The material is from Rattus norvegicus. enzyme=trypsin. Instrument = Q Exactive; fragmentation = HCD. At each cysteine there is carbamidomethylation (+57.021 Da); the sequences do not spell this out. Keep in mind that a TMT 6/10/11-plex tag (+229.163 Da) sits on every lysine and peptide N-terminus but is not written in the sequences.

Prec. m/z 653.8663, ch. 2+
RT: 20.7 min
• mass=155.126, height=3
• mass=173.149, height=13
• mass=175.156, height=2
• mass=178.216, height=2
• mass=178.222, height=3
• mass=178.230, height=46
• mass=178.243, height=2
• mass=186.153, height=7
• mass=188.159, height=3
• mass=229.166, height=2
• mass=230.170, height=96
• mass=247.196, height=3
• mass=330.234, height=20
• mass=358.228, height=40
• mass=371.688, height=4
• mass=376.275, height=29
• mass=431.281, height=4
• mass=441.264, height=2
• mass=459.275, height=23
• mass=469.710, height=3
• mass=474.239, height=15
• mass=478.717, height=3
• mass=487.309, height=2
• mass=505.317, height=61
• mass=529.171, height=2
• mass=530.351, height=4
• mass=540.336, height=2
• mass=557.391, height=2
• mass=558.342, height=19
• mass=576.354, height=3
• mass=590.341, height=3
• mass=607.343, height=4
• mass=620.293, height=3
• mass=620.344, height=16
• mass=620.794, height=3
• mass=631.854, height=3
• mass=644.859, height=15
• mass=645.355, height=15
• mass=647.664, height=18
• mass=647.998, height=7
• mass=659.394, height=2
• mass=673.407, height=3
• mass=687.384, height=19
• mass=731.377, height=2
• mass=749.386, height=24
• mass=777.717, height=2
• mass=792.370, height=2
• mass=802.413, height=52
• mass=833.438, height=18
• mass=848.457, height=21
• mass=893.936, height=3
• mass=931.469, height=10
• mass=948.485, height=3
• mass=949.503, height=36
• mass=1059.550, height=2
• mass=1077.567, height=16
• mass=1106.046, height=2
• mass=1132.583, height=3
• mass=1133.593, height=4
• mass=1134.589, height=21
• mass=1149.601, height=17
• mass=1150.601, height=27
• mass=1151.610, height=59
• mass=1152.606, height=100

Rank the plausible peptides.
QTVEDEK (0.99)

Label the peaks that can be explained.
ion	m/z
tag ion	230.170
y_2	505.317
b_5	802.413
b_1	358.228
y_6	949.503
y_1	376.275
y_4	749.386
b_2	459.275
y_5	848.457
a_1	330.234
b_3	558.342
b_4	687.384
y_3	620.344
precursor-NH3 2+	645.355
precursor-H2O 2+	644.859
a_2	431.281
a_3	530.351
y_4-H2O	731.377
b_2-H2O	441.264
b_3-H2O	540.336
y_2-H2O	487.309
a_4	659.394

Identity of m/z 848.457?
What appears at m/z 848.457 is y_5, namely the last 5 residues (VEDEK), charge 1+.

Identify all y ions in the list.
y1, y2, y3, y4, y5 and y6.

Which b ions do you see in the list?
b1, b2, b3, b4 and b5.